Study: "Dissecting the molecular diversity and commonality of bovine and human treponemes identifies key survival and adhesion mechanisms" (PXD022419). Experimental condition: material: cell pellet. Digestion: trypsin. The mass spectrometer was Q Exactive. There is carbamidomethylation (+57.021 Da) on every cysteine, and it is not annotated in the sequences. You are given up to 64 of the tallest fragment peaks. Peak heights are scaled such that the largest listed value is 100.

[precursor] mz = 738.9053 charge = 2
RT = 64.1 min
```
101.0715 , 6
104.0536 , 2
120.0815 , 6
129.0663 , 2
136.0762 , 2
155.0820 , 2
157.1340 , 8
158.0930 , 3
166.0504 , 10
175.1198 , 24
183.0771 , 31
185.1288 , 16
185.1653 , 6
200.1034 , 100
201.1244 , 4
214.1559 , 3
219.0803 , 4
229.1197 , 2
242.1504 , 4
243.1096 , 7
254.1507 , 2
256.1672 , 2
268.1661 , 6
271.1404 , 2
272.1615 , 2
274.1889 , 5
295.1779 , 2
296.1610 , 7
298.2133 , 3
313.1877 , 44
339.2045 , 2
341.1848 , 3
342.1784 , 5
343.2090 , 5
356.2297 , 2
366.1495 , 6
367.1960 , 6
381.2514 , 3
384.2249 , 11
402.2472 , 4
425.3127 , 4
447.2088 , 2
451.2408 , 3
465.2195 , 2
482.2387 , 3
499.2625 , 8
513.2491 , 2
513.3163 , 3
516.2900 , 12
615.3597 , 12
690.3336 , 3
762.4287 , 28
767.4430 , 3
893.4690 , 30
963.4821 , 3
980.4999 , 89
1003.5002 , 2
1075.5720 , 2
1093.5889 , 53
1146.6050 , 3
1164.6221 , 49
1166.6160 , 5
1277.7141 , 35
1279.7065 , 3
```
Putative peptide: AQLALSMFVNQVR
Posterior probability: 99%
Elemental formula: C65H109N19O18S; Mass error: +2.8 ppm; Matched intensity: 89%; Stretches of unproven order: A1-Q2
Fragment assignments: {"imm(Q)": 101.07, "imm(M)": 104.05, "imm(F)": 120.08, "internal-LA-CO": 157.13, "y1-NH3": 158.09, "y1": 175.12, "b2-NH3": 183.08, "internal-LA": 185.13, "b2": 200.10, "internal-LS": 201.12, "internal-QL-CO": 214.16, "internal-SM": 219.08, "internal-QL": 242.15, "internal-NQ": 243.11, "internal-ALS-H2O": 254.15, "internal-ALS": 272.16, "y2": 274.19, "b3-H2O": 295.18, "b3-NH3": 296.16, "internal-LAL": 298.21, "b3": 313.19, "internal-VNQ": 342.18, "a4": 356.23, "internal-SMF": 366.15, "b4-NH3": 367.20, "b4": 384.22, "y3": 402.25, "internal-SMFV": 465.22, "y8-NH3²⁺": 482.24, "y4-NH3": 499.26, "y4": 516.29, "y5": 615.36, "y6": 762.43, "y7": 893.47, "y8-NH3": 963.48, "y8": 980.50, "b10": 1075.57, "y9": 1093.59, "y10-H2O": 1146.61, "y10": 1164.62, "y11": 1277.71}